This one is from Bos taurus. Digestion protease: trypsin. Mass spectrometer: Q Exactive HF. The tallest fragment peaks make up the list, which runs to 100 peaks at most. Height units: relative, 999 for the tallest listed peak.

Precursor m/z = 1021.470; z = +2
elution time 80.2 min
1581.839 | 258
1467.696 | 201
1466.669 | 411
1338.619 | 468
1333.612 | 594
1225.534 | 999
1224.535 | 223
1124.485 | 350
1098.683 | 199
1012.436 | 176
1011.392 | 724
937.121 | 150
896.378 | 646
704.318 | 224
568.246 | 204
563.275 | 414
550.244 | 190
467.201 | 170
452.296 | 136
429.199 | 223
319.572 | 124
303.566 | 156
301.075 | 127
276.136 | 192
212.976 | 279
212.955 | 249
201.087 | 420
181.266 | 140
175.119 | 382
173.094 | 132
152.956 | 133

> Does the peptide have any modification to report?
Yes, the peptide carries deamidation on N11.

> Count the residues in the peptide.
19 amino acid residues.

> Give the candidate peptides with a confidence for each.
AELDFGAITLN(deam)SMDATSER - secure

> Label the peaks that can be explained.
a2 173.094 | y1 175.119 | b2 201.087 | b4 429.199 | y5 563.275 | b7 704.318 | y8 896.378 | y9 1011.392 | y10 1124.485 | y11 1225.534 | y12 1338.619 | y14 1466.669

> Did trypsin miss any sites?
None present.

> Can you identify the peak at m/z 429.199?
You are looking at b4 at m/z 429.199, which corresponds to the first 4 residues (AELD), charge 1+.

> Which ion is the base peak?
Peak at m/z 1225.534, assigned y11: the last 11 residues (TLNSMDATSER), charge 1+.